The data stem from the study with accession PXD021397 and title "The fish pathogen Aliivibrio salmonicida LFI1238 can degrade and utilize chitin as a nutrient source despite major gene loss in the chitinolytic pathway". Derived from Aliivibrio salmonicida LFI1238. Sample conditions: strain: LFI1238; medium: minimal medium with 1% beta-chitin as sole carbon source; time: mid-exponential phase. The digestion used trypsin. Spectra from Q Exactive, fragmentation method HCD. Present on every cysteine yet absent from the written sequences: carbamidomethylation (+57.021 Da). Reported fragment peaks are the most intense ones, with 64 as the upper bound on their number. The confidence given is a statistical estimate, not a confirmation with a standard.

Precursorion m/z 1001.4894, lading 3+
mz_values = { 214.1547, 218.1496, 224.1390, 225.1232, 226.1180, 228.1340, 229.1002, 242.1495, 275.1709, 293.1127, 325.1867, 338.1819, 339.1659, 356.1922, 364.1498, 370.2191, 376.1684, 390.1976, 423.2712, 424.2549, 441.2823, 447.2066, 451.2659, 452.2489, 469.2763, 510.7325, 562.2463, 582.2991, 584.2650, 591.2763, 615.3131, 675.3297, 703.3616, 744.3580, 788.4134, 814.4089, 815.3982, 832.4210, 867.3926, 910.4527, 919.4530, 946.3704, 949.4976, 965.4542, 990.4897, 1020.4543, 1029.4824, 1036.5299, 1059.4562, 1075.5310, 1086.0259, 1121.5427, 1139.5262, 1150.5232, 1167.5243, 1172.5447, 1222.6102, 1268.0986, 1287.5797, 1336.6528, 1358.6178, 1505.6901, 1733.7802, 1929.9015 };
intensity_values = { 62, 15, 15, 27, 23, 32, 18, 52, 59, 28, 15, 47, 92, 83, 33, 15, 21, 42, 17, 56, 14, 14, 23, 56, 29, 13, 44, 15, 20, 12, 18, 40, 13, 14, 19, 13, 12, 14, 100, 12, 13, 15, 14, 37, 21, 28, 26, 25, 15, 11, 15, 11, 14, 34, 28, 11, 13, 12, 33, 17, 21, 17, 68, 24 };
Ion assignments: y2 (218.15), y3 (275.17), y4 (390.20), y6 (562.25), y7 (675.33), y8 (788.41), y9 (919.45), y10 (990.49), y11 (1150.52), y12 (1287.58), y13 (1358.62), y14 (1505.69), y16 (1733.78), y16^2+ (867.39), y18 (1929.90), y18^2+ (965.45), y20^2+ (1029.48), y21^2+ (1086.03), y22^2+ (1121.54), b2 (242.15), b3 (356.19), b4 (469.28), b7 (832.42), b2-H2O (224.14), b2-NH3 (225.12), b3-H2O (338.18), b3-NH3 (339.17), b4-H2O (451.27), b4-NH3 (452.25), b5-NH3 (615.31), b6-NH3 (744.36), b7-H2O (814.41), b7-NH3 (815.40), a2 (214.15), a4 (441.28), int. GAP (226.12), int. IN (228.13), int. PM (229.10), int. YE (293.11), int. GAPV (325.19), int. YEA (364.15), int. PMF (376.17), int. PMFA (447.21), int. PMFAH (584.27)
Leading candidate: QINIYEALGAPVPMFAHCAMILGDDGAK, 0.99
Molecular formula: C133H208N34O39S3
Calculated mass: 3001.4500 Da
Error: -1.2 ppm
Bonds covered: 20 of 27
From protein: Glutamate--tRNA ligase (gltX, B6EJQ3)
Residues: 213-240
Organism: Aliivibrio salmonicida
Measured neutral mass: 3001.446 Da
Stretches of unproven order: Q1-I2, Y5-E6, G9-A10, P11-V12, P13-M14, G23-D24, A27-K28